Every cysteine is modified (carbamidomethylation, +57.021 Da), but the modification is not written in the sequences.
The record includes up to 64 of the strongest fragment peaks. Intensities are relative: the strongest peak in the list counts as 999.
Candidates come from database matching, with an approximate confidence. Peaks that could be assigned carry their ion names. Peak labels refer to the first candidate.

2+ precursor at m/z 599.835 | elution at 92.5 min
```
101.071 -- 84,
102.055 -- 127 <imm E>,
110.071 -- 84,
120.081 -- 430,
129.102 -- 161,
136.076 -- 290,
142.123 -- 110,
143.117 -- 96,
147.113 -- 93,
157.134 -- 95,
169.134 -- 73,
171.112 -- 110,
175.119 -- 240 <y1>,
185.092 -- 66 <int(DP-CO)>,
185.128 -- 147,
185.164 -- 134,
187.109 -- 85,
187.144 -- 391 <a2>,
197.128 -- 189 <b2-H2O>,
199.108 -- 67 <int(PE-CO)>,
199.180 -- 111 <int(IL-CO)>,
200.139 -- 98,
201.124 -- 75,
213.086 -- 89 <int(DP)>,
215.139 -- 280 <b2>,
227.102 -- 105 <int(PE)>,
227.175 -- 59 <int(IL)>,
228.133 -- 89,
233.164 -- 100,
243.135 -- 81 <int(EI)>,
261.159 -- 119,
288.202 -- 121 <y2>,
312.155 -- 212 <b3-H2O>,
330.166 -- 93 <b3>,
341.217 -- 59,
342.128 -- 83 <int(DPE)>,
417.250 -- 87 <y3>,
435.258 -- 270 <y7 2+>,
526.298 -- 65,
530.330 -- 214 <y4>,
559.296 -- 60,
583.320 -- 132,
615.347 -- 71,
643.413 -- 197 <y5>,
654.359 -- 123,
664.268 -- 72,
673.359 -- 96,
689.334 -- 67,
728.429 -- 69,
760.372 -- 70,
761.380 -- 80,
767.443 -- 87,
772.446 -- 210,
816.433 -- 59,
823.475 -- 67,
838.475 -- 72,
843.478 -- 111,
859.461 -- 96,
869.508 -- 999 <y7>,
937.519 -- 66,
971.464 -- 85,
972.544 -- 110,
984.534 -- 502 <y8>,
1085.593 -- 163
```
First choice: LTDPEILELR - firm
Molecular formula: C53H91N13O18
Theoretical neutral mass: 1197.6605 Da
Share of listed intensity explained: 50%

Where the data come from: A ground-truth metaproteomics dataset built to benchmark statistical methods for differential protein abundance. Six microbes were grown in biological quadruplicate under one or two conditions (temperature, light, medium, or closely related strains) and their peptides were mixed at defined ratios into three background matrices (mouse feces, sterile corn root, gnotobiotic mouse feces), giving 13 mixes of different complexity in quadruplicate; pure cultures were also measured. Protein digestion was performed with trypsin. Instrument: Orbitrap Exploris 480, HCD.